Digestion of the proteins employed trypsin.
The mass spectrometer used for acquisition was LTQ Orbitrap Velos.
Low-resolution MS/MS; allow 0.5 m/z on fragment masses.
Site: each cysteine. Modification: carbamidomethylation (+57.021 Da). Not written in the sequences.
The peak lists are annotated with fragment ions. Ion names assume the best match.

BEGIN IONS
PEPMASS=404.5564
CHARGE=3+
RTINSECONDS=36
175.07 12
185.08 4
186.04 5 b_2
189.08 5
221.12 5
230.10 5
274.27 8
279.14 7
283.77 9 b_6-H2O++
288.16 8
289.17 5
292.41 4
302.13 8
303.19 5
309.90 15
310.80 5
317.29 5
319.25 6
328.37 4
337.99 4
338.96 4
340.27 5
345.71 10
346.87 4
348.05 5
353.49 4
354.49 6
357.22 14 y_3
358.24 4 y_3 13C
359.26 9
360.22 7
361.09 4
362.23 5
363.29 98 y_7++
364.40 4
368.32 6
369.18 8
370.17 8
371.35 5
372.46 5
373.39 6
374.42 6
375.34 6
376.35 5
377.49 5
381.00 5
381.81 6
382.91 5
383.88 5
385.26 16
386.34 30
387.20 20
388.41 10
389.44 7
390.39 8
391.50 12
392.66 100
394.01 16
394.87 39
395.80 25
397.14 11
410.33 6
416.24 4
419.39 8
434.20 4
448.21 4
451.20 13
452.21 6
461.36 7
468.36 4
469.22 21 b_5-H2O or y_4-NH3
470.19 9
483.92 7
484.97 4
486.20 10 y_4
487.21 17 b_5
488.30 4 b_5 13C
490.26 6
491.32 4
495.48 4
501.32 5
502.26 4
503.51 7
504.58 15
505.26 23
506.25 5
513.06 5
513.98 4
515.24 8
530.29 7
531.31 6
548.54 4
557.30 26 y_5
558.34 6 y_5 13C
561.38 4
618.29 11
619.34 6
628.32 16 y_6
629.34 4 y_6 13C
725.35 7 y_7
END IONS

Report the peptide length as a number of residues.
Its length is 12 residues.

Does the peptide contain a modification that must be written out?
No, there is none to report.

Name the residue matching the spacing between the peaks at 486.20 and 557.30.
The peaks are 71.10 apart, matching alanine (A) with residue mass 71.04.

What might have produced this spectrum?
ANSTLPAAEPLK
ID confidence: 0.99

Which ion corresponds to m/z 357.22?
That's y_3 at m/z 357.22, in other words the last 3 residues (PLK), charge 1+.

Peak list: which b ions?
b2 and b5.

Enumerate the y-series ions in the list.
y3, y4, y5, y6 and y7.